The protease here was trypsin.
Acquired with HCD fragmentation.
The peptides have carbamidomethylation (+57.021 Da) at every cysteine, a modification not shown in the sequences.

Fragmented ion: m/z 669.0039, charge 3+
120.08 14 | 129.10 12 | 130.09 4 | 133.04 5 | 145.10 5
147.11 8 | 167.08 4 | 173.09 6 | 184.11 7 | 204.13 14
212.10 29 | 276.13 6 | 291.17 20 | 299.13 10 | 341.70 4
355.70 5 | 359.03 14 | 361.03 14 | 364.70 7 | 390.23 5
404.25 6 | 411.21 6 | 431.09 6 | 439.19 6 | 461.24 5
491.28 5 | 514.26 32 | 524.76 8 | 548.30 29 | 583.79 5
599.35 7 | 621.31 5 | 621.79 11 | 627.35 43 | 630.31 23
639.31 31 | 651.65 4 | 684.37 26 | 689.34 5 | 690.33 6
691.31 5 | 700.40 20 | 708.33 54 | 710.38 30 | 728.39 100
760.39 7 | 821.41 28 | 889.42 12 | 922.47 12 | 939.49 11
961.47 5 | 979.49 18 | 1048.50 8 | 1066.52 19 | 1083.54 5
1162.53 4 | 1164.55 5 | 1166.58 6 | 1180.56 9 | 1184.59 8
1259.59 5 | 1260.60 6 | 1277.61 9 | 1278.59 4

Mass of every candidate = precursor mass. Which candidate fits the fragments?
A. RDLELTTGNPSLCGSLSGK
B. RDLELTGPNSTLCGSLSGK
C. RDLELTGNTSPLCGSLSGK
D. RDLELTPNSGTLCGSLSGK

Option D: RDLELTPNSGTLCGSLSGK.

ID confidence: secure, 99%
Annotation:
ion	m/z
y1-H2O+	129.10
y1-NH3+	130.09
immonium C(cam)	133.04
y1+	147.11
b3-H2O++	184.11
y2+	204.13
internal PN	212.10
y3+	291.17
internal PNS	299.13
b6-H2O++	355.70
b6++	364.70
y4+	404.25
y8++	411.21
y5+	491.28
b4+	514.26
y11-H2O++	524.76
y6+	548.30
b11-H2O++	583.79
a5+	599.35
b5+	627.35
y13-H2O++	630.31
y13++	639.31
a6+	700.40
y7+	708.33
b6-H2O+	710.38
b6+	728.39
y8+	821.41
y9+	922.47
b8+	939.49
y10-H2O+	961.47
y10+	979.49
y11-H2O+	1048.50
y11+	1066.52
b10+	1083.54
b11-H2O+	1166.58
y12+	1180.56
b11+	1184.59
y13-H2O+	1259.59
y13-H2O+ 13C	1260.60
y13+	1277.61
Looks chimeric with: TAFQEALDAAGDK (2+, m/z 668.82): b2+ 173.09, y5+ 461.24, y7+ 689.34, y8+ 760.39, y9+ 889.42, y11+ 1164.55